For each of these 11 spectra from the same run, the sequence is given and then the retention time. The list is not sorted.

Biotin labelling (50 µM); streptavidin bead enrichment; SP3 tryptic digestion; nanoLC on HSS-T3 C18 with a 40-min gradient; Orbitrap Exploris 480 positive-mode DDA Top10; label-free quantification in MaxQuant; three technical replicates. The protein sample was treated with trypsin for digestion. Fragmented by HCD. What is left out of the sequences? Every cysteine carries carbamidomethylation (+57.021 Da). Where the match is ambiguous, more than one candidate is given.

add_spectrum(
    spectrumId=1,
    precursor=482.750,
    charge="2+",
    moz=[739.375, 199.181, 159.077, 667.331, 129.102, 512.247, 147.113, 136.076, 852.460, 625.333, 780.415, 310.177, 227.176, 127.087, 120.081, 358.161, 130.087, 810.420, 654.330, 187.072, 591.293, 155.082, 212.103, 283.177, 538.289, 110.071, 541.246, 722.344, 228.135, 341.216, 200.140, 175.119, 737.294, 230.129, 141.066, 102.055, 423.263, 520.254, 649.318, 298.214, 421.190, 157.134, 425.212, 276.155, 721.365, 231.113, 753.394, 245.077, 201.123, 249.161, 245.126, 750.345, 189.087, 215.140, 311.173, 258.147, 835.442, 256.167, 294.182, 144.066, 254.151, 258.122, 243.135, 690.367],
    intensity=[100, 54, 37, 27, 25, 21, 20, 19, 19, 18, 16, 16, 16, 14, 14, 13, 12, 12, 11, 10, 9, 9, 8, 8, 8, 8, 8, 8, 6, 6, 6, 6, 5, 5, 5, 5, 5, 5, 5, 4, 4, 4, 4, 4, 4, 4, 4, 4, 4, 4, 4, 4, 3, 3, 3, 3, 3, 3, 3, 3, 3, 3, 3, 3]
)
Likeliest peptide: GPGVISCFK
Estimated probability: 0.99
Lower-ranked matches: none
Ion assignments:
immonium F	120.081
a(2)	127.087
y(1)-H2O	129.102
y(1)-NH3	130.087
y(1)	147.113
b(2)	155.082
b(3)	212.103
a(4)	283.177
y(2)	294.182
b(4)	311.173
y(4)	541.246
y(5)	654.330
y(6)	753.394
y(7)	810.420
Retention time: 24.5 min

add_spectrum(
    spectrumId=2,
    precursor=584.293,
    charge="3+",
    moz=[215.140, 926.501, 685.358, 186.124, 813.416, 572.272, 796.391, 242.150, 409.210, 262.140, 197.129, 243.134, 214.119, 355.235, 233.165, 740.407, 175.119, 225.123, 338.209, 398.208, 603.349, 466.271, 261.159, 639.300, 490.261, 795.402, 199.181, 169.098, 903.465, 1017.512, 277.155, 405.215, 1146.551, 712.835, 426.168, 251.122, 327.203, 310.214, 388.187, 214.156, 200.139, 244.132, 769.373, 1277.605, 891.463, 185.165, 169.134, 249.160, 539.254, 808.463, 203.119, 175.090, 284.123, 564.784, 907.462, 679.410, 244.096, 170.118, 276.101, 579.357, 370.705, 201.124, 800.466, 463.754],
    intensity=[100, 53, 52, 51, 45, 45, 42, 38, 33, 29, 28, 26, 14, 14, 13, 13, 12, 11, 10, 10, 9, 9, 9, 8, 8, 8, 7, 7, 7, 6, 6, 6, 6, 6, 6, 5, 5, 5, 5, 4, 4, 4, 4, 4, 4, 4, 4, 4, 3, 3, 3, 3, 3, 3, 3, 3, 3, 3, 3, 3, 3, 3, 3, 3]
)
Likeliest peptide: NVLFMENYHLSIDR
Estimated probability: 0.99
Lower-ranked matches: none
Ion assignments:
y(1)	175.119
a(2)	186.124
b(2)	214.119
b(3)	327.203
y(6)(2+)	370.705
y(4)	490.261
y(9)-H2O(2+)	564.784
y(5)	603.349
y(10)(2+)	639.300
y(11)(2+)	712.835
y(6)	740.407
y(12)(2+)	769.373
y(7)	903.465
y(8)	1017.512
y(9)	1146.551
y(10)	1277.605
Retention time: 33.8 min

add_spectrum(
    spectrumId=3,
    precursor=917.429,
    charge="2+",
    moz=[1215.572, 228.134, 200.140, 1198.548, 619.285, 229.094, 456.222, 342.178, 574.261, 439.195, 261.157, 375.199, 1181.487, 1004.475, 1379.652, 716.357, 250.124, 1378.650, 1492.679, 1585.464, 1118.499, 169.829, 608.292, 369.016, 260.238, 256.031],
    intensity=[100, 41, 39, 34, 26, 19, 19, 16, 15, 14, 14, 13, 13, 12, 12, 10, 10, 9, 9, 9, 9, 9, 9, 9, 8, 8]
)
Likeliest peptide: NLNNYPNSSNNNLNNK
Estimated probability: 0.99
Lower-ranked matches: none
Ion assignments:
a(2)	200.140
b(2)	228.134
internal NN	229.094
y(2)	261.157
b(3)	342.178
y(3)	375.199
b(4)-NH3	439.195
b(4)	456.222
y(11)(2+)	608.292
b(5)	619.285
y(9)	1004.475
b(10)	1118.499
y(11)-NH3	1198.548
y(11)	1215.572
y(12)	1378.650
y(12) isotope	1379.652
y(13)	1492.679
Retention time: 17.3 min

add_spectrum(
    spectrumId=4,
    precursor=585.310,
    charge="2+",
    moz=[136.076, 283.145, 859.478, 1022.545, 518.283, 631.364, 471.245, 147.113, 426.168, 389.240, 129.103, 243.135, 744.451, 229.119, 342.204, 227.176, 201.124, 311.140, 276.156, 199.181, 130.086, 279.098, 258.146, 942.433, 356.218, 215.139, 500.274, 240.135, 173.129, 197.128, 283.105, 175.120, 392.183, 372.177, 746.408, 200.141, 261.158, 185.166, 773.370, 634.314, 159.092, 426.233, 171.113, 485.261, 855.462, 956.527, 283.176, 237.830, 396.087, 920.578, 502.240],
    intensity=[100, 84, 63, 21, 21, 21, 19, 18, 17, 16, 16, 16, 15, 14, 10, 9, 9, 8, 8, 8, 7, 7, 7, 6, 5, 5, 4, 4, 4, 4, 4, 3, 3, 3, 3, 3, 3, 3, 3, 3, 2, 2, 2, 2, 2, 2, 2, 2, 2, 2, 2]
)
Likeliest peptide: FYDLIELEK
Estimated probability: 0.99
Lower-ranked matches: none
Ion assignments:
y(1)-H2O	129.103
y(1)-NH3	130.086
immonium Y	136.076
y(1)	147.113
internal LI-CO	199.181
internal DL-CO	201.124
internal IE-CO	215.139
internal LI	227.176
internal DL	229.119
internal IE	243.135
y(2)-H2O	258.146
y(2)	276.156
internal YD	279.098
a(2)	283.145
b(2)	311.140
internal DLI	342.204
internal LIE	356.218
internal ELE	372.177
y(3)	389.240
internal YDL	392.183
b(3)	426.168
internal DLIE	471.245
internal IELE	485.261
y(4)-H2O	500.274
y(4)	518.283
y(5)	631.364
y(6)	744.451
y(7)	859.478
y(8)	1022.545
Retention time: 34.4 min

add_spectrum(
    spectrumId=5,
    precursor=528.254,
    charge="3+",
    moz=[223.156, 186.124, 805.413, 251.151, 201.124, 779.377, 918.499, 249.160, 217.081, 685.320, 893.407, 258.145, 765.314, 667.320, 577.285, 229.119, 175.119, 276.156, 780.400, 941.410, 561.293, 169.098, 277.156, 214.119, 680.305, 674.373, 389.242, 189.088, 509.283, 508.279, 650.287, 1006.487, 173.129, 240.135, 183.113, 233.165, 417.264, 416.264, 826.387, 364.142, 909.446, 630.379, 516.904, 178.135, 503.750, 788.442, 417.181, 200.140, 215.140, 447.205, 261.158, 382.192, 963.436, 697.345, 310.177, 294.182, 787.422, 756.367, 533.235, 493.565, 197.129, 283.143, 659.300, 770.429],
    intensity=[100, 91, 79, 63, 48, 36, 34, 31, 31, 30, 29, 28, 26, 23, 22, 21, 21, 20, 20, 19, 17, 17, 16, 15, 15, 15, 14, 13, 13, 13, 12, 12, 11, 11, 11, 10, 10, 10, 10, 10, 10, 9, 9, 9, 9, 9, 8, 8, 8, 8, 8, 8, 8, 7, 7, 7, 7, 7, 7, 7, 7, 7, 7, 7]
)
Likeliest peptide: NVSEFLKDENMEK
Estimated probability: 0.99
Lower-ranked matches: none
Ion assignments:
a(2)	186.124
b(2)	214.119
y(2)-H2O	258.145
y(2)	276.156
b(3)-H2O	283.143
y(7)(2+)	447.205
y(8)(2+)	503.750
y(9)(2+)	577.285
y(5)	650.287
y(11)(2+)	685.320
y(6)	765.314
y(7)	893.407
y(8)	1006.487
Likely co-fragmented peptide: HIMLGDLEK (2+, m/z 528.28): b(2) 251.151, b(3) 382.192, y(3) 389.242, y(5) 561.293, y(6) 674.373, y(7) 805.413, y(8) 918.499
Retention time: 24.8 min

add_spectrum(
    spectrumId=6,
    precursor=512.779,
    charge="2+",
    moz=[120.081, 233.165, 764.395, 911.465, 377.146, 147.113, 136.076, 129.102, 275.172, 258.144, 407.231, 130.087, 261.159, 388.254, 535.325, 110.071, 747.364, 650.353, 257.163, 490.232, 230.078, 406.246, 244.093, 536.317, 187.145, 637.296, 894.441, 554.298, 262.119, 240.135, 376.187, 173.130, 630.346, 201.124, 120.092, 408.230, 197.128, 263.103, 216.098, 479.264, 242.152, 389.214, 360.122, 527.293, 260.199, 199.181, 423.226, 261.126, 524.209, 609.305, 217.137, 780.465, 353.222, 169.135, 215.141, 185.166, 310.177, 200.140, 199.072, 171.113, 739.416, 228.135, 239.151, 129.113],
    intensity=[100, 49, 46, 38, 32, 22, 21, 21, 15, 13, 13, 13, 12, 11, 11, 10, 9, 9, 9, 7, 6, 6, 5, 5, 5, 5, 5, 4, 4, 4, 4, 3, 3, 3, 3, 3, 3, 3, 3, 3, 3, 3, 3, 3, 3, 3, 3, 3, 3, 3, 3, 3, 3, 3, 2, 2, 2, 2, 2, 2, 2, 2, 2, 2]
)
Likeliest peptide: IFNDFLQK
Estimated probability: 0.99
Lower-ranked matches: none
Ion assignments:
immonium F	120.081
y(1)-H2O	129.102
y(1)-NH3	130.087
y(1)	147.113
internal ND	230.078
a(2)	233.165
internal LQ	242.152
y(2)-H2O	257.163
y(2)-NH3	258.144
b(2)	261.159
internal FN	262.119
internal DF	263.103
y(2)	275.172
internal DFL	376.187
internal FND	377.146
y(3)	388.254
b(4)	490.232
y(4)	535.325
a(5)	609.305
b(5)	637.296
y(5)	650.353
y(6)-NH3	747.364
y(6)	764.395
y(7)-NH3	894.441
y(7)	911.465
Retention time: 30.3 min

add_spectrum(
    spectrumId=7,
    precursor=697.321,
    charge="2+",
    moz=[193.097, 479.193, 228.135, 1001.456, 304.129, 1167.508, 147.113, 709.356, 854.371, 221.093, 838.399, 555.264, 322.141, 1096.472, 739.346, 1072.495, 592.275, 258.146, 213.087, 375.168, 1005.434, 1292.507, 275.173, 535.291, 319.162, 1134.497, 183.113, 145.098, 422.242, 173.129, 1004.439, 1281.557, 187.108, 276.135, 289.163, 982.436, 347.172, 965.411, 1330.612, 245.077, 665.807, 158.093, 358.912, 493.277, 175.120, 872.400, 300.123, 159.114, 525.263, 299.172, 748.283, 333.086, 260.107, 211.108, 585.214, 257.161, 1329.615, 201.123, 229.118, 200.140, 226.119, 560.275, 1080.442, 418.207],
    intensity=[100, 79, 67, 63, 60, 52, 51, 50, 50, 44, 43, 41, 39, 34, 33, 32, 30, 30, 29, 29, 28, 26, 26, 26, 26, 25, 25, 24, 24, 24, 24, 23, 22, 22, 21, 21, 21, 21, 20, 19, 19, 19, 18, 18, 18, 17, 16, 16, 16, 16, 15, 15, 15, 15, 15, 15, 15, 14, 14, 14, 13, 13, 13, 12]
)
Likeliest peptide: GYTAYESEAFQK
Estimated probability: 0.99
Lower-ranked matches: none
Ion assignments:
y(1)	147.113
a(2)	193.097
b(2)	221.093
y(2)-H2O	257.161
y(2)-NH3	258.146
y(2)	275.173
b(3)-H2O	304.129
b(3)	322.141
internal AFQ	347.172
b(4)-H2O	375.168
y(3)	422.242
y(4)	493.277
y(6)	709.356
y(7)	838.399
y(8)	1001.456
y(9)	1072.495
Retention time: 22.7 min

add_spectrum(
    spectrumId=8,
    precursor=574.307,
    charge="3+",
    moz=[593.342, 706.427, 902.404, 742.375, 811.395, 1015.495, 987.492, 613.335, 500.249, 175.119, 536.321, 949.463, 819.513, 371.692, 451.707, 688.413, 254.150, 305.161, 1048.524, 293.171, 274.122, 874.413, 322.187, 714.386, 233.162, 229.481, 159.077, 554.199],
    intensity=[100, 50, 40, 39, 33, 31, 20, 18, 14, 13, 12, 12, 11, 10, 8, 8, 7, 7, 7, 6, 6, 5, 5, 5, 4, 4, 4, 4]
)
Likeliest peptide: VREDLECLIGTLFR
Estimated probability: 0.99
Lower-ranked matches: none
Ion assignments:
internal GT	159.077
y(1)	175.119
internal CL	274.122
y(2)-NH3	305.161
y(2)	322.187
b(6)(2+)	371.692
b(7)(2+)	451.707
b(4)	500.249
y(4)	536.321
y(5)	593.342
b(5)	613.335
y(6)-H2O	688.413
y(6)	706.427
b(6)	742.375
y(7)	819.513
a(7)	874.413
b(7)	902.404
a(8)	987.492
b(8)	1015.495
Retention time: 43.9 min

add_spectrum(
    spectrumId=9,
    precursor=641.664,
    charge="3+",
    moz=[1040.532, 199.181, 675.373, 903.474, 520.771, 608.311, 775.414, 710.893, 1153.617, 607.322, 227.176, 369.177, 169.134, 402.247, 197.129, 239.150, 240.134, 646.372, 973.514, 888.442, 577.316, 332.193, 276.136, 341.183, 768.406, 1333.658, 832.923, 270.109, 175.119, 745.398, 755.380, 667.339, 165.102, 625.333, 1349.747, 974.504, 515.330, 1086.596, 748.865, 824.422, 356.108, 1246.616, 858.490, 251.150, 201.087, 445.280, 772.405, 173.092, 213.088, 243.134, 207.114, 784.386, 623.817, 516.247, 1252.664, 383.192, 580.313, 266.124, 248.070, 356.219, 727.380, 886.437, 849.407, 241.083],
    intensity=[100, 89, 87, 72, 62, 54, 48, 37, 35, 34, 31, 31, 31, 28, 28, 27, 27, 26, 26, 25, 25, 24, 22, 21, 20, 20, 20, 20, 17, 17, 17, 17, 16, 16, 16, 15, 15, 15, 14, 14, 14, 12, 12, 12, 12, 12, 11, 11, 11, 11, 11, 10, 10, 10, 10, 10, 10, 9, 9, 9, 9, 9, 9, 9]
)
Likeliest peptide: IIEAYSCIDLHYIGQK
Estimated probability: 0.99
Lower-ranked matches: none
Ion assignments:
a(2)	199.181
b(2)	227.176
y(3)	332.193
b(3)	356.219
y(4)	445.280
y(10)(2+)	623.817
y(11)(2+)	667.339
y(6)	745.398
y(12)(2+)	748.865
y(13)(2+)	784.386
y(7)	858.490
y(8)	973.514
y(9)	1086.596
y(10)	1246.616
y(11)	1333.658
Likely co-fragmented peptide: QKPDGVFQEDAPVIHQEMIGGLR (4+, m/z 641.83): y(1) 175.119, y(4) 402.247, y(5) 515.330, b(6) 625.333, y(6) 646.372, b(7) 772.405, y(7) 775.414, y(8) 903.474, y(9) 1040.532, y(10) 1153.617
Retention time: 31.3 min

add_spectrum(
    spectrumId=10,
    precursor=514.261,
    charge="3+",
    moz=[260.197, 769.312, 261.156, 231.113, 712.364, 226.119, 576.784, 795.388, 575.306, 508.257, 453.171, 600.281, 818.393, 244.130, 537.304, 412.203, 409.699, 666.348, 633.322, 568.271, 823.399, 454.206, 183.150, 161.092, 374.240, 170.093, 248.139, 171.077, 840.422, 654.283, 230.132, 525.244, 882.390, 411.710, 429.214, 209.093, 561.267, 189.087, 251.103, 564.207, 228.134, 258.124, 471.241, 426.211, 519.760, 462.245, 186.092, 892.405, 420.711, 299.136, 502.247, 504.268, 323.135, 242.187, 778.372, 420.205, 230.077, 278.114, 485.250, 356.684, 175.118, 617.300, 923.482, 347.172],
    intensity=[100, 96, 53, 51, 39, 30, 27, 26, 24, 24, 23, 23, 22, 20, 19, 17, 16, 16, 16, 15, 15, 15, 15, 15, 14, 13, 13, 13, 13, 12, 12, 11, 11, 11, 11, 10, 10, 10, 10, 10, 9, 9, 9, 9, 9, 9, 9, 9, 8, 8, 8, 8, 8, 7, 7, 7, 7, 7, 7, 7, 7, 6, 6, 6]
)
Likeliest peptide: QFLNDKEEYINK
Estimated probability: 0.99
Lower-ranked matches: none
Ion assignments:
y(2)-NH3	244.130
a(2)	248.139
b(2)-H2O	258.124
y(2)	261.156
y(3)	374.240
b(7)-H2O(2+)	429.214
y(7)(2+)	462.245
b(4)-H2O	485.250
p-H2O(3+)	508.257
y(8)(2+)	519.760
y(4)	537.304
y(9)-NH3(2+)	568.271
y(9)(2+)	576.784
b(5)-H2O	600.281
y(10)(2+)	633.322
y(5)	666.348
y(6)-NH3	778.372
y(6)	795.388
y(7)	923.482
Retention time: 21.8 min

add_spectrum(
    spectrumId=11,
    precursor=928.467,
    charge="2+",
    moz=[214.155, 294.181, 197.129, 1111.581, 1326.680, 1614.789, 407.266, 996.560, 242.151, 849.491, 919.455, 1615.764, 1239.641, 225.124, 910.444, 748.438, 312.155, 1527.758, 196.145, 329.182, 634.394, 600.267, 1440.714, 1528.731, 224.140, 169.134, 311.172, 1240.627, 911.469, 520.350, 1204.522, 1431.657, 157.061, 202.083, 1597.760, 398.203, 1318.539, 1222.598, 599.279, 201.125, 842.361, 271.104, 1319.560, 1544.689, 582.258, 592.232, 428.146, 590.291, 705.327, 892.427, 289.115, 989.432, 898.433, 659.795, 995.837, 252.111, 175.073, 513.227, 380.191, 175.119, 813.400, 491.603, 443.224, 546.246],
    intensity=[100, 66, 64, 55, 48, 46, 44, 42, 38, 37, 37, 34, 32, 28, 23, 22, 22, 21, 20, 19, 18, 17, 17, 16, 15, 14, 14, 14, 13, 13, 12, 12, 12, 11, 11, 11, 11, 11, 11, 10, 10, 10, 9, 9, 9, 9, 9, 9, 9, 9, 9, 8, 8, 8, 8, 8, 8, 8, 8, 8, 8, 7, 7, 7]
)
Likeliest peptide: QLSSNSQDFTNNILFK
Estimated probability: 0.99
Lower-ranked matches: none
Ion assignments:
internal SS-H2O	157.061
internal SS	175.073
internal LS	201.125
internal SN	202.083
a(2)	214.155
b(2)-H2O	224.140
b(2)-NH3	225.124
b(2)	242.151
internal SSN-H2O	271.104
internal SSN	289.115
y(2)	294.181
b(3)-H2O	311.172
b(3)-NH3	312.155
b(3)	329.182
b(4)-H2O	398.203
y(3)	407.266
internal TNNI	443.224
b(5)-NH3	513.227
y(4)	520.350
b(6)-H2O	599.279
b(6)-NH3	600.267
y(5)	634.394
y(6)	748.438
b(8)-H2O	842.361
y(7)	849.491
p-H2O(2+)	919.455
b(9)-H2O	989.432
y(8)	996.560
y(9)	1111.581
b(11)-H2O	1204.522
y(10)-NH3	1222.598
y(10)	1239.641
b(12)-NH3	1319.560
y(11)	1326.680
b(13)-H2O	1431.657
y(12)	1440.714
y(13)	1527.758
y(14)-NH3	1597.760
y(14)	1614.789
Retention time: 33.1 min